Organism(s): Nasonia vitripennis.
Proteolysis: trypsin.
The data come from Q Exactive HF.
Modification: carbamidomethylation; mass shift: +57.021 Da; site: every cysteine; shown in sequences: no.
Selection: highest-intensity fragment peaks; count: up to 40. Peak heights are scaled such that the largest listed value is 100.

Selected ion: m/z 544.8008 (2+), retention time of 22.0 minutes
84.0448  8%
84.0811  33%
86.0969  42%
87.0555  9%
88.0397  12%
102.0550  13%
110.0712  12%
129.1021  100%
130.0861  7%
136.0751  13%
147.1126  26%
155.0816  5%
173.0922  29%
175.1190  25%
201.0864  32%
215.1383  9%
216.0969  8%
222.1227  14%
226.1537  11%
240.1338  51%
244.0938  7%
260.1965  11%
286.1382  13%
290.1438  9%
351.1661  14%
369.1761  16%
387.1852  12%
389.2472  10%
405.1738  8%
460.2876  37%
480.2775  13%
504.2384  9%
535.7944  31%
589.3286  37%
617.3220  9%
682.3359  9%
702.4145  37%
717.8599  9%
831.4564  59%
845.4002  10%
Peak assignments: 175.1190 y1 +R, 389.2472 y3 +TI, 460.2876 y4 +A, 589.3286 y5 +E, 702.4145 y6 +L, 831.4564 y7 +E, 480.2775 y8²⁺ +K, 387.1852 b3 +EKE, 240.1338 b2-H2O, 369.1761 b3-H2O, 682.3359 b6-H2O, 102.0550 a1, 535.7944 parent-H2O²⁺, 155.0816 internal AT-H2O, 173.0922 internal AT, 201.0864 internal EA, 215.1383 internal TI, 84.0448 E-H2O immonium, 84.0811 K-NH3 immonium, 86.0969 L/I immonium
Match: EKELEATIR, probability 0.99
Elemental formula: C46H81N13O17 | Mass error: -0.3 ppm | Explained intensity: 62% | Bonds covered: 7 of 8 | Protein's organism: Nasonia vitripennis | Residues whose order the peaks leave open: T7-I8